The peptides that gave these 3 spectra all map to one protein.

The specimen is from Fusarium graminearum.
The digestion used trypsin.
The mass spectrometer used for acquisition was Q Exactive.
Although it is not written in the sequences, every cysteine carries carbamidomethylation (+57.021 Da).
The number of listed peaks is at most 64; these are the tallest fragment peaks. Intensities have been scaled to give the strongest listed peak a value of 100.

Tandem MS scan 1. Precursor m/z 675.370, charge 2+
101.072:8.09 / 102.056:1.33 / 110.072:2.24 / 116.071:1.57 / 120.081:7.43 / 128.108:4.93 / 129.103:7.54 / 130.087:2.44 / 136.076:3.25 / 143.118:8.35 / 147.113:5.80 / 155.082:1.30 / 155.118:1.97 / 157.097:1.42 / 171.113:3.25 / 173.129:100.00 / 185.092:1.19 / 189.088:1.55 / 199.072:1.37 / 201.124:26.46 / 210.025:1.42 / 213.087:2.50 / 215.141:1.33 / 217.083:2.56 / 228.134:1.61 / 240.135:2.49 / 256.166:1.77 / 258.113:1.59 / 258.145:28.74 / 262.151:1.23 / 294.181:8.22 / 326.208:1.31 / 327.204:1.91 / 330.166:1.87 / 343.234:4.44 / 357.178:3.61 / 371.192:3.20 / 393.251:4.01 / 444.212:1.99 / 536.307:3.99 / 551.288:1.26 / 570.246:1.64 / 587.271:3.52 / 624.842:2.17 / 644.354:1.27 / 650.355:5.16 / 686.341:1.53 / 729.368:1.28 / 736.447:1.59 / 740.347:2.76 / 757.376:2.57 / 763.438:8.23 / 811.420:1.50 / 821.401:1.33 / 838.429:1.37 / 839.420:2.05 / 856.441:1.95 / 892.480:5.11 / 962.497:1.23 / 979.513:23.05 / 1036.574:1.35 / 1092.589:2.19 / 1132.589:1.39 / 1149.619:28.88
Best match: TVGLSELNE(+14.02)VFK [90%]
Assigned peaks: y1 (147.11); y2 (294.18); y3 (393.25); y4 (536.31); y5 (650.36); y6 (763.44); y7 (892.48); y8 (979.51); y9 (1092.59); y10 (1149.62); y11^2 (624.84); b2 (201.12); b3 (258.15); y1-H2O (129.10); y1-NH3 (130.09); y10-NH3 (1132.59); b3-H2O (240.14); a2 (173.13); internal GL-CO (143.12); internal VG (157.10); internal GL (171.11); internal SE-CO (189.09); internal SE-H2O (199.07); internal SE (217.08); internal LN (228.13); internal LSE (330.17); internal ELN (357.18); internal LNE(+14.02) (371.19); internal SELN (444.21); imm(E) (102.06); imm(F) (120.08)

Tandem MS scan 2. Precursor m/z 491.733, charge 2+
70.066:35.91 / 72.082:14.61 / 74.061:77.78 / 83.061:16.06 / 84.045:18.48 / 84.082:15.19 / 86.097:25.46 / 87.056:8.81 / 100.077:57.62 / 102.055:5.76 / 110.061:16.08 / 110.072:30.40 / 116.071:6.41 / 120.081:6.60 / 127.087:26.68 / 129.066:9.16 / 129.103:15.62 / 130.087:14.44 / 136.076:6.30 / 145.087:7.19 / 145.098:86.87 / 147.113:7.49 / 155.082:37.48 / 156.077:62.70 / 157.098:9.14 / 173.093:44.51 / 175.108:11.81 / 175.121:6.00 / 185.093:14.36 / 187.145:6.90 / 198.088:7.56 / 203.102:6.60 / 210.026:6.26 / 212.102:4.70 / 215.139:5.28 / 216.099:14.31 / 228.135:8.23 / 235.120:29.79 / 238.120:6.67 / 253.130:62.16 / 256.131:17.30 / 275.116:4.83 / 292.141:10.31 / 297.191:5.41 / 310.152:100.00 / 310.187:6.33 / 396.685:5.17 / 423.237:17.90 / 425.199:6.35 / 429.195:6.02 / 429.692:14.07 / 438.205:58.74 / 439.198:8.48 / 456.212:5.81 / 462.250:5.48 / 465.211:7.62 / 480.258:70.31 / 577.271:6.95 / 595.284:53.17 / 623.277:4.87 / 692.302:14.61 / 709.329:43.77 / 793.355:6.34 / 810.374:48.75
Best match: ATTNDGLGPH [99%]
Assigned peaks: y1 (156.08); y2 (253.13); y3 (310.15); y4 (423.24); y5 (480.26); y6 (595.28); y7 (709.33); y8 (810.37); y9^2 (456.21); b2 (173.09); y2-H2O (235.12); y3-H2O (292.14); y6-H2O (577.27); y7-NH3 (692.30); y8-NH3 (793.36); y8-H2O^2 (396.69); b2-H2O (155.08); b3-H2O (256.13); a2 (145.10); internal TT-CO (175.11); internal TT-H2O (185.09); internal TN-H2O (198.09); internal TT (203.10); internal TN (216.10); internal GLG (228.14); imm(P) (70.07); imm(T) (74.06); imm(L/I) (86.10); imm(N) (87.06); imm(H) (110.07)

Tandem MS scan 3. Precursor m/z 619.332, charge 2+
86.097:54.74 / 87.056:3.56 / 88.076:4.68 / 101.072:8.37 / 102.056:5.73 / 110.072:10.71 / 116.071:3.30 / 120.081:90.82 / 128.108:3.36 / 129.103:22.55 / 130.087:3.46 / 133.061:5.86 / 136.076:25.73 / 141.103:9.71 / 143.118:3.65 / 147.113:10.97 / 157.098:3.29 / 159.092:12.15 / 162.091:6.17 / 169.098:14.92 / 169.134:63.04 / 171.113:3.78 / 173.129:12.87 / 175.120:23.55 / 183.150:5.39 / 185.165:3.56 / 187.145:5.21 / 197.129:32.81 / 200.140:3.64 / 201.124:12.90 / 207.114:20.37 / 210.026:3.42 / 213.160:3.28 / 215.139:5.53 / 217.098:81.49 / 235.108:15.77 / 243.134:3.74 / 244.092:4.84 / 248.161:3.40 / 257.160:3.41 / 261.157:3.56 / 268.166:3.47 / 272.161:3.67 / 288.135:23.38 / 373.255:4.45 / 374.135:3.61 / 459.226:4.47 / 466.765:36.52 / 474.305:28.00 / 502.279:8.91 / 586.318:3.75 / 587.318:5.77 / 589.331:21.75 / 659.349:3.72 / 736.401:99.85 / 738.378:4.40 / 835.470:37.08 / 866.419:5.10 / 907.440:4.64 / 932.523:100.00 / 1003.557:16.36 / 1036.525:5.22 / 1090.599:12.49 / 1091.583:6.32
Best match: FSAPVFDTVVR [99%]
Assigned peaks: y1 (175.12); y3 (373.26); y4 (474.31); y5 (589.33); y6 (736.40); y7 (835.47); y8 (932.52); y8^2 (466.77); y9 (1003.56); y9^2 (502.28); y10 (1090.60); b2 (235.11); y2-NH3 (257.16); b2-H2O (217.10); b3-H2O (288.14); a2 (207.11); internal AP-CO (141.10); internal AP (169.10); internal PV-CO (169.13); internal TV-CO (173.13); internal PV (197.13); internal TV (201.12); internal APV (268.17); internal PVFD (459.23); imm(F) (120.08)

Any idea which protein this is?
alcohol dehydrogenase (FUG_LOCUS474722, A0A2H3HJW1, Gibberella zeae).

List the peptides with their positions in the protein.
ATTNDGLGPH (237-246), FSAPVFDTVVR (282-292), TVGLSELNEVFK (325-336).

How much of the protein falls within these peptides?
Covered residues: 33/353 (9%).